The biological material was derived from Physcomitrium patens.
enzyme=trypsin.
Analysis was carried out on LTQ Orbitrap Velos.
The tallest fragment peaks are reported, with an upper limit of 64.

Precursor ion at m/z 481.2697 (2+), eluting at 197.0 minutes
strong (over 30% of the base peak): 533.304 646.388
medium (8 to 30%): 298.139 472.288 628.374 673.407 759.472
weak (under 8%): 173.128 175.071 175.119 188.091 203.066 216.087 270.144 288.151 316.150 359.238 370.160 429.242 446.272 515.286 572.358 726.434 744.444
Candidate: DSILSSLAR, probability 0.99
PTMs: none
Monoisotopic mass: 960.5240 Da
Intensity explained: 79%
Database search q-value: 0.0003
Protein: alanine transaminase (LOC112287353, A0A2K1JYI1)
Residues: 402-410
Taxon: Physcomitrium patens
Ions assigned:
175.071 a2
175.119 y1
203.066 b2
298.139 b3-H2O
316.150 b3
359.238 y3
446.272 y4
533.304 y5
628.374 y6-H2O
646.388 y6
759.472 y7